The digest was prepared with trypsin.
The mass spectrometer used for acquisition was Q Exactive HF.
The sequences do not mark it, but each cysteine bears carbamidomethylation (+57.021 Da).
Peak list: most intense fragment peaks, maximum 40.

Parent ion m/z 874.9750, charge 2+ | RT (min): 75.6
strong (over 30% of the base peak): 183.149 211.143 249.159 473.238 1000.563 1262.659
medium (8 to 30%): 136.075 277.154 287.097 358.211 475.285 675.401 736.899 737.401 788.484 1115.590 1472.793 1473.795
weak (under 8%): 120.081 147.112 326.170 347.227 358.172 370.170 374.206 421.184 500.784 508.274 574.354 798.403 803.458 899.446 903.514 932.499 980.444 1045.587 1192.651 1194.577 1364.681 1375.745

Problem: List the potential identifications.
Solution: YLPIFDPDLTVQSLK, probability 99%

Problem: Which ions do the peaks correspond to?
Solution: int LP-CO (183.149), y9 (1000.563), int LP (211.143), y11 (1262.659), int PIFD (473.238), a2 (249.159), immonium Y (136.075), y10 (1115.590), y13 2+ M+1 (737.401), y13 2+ (736.899), b2 (277.154), int PIF (358.211), y13 M+1 (1473.795), y13 (1472.793), y4 (475.285), y6 (675.401), y7 (788.484), y5 (574.354), y3 (347.227), y9 2+ (500.784), b3 (374.206), y12 (1375.745), y1 (147.112), immonium F (120.081), int PDL (326.170), y8 (903.514)

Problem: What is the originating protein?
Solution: Uncharacterized protein LOC116291958 (LOC116291958, A0A6P8HF54, Actinia tenebrosa), residues 908 to 922.

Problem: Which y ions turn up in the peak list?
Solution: y1, y3, y4, y5, y6, y7, y8, y9, y10, y11, y12 and y13.